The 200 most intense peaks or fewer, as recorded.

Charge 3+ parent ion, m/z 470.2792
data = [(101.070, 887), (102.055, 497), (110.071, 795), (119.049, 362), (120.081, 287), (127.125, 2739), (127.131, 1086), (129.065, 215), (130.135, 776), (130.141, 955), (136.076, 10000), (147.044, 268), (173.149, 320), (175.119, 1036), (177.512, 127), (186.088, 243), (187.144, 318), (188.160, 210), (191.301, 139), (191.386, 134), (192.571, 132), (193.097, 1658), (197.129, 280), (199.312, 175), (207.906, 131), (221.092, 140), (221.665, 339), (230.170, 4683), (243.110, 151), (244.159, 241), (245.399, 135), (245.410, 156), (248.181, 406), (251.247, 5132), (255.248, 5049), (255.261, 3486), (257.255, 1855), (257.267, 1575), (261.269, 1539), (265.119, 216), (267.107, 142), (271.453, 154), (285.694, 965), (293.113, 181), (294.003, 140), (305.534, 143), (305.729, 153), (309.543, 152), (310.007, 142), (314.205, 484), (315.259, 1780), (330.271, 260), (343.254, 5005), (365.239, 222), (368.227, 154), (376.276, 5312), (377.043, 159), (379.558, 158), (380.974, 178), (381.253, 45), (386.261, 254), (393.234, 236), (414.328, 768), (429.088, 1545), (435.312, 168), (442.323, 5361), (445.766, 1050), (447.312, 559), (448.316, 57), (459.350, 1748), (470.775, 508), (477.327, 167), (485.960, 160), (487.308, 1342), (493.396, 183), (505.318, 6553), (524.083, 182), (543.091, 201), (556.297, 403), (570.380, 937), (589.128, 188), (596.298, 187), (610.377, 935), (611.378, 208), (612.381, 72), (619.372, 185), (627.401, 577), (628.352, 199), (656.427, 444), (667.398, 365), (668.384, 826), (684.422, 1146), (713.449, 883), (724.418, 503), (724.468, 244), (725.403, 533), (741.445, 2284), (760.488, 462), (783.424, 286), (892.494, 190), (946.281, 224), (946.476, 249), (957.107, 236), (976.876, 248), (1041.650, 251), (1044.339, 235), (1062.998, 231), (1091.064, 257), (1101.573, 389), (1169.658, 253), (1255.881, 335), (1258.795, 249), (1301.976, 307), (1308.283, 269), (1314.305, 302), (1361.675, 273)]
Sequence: [+229.1629]-IVQGGGYEK[+229.1629] [near certain]
Calculated mass: 1407.8128 Da
Precursor error: +2.1 ppm
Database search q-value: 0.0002
Precursor neutral mass: 1407.816 Da
Fragment assignments:
immonium Q 101.070
immonium E 102.055
reporter ion 127.125
reporter ion 127.131
reporter ion 130.135
reporter ion 130.141
immonium Y 136.076
internal QG 186.088
internal GY-CO 193.097
internal GY 221.092
cleaved tag 230.170
internal QGG 243.110
y2-H2O++ 244.159
internal YE-CO 265.119
internal YE 293.113
a1 315.259
b1 343.254
y1 376.276
a2 414.328
b2 442.323
y2-H2O 487.308
y2 505.318
b3 570.380
b4-NH3 610.377
b4-NH3 13C 611.378
b4-NH3 13C2 612.381
b4 627.401
a5 656.427
b5-NH3 667.398
y3 668.384
b5 684.422
a6 713.449
b6-NH3 724.418
y4 725.403
b6 741.445

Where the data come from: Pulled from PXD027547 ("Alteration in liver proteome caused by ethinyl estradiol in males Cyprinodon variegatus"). The analysed material came from Cyprinodon variegatus. Peptides were produced with trypsin as the protease. MS instrument: LTQ Orbitrap Elite.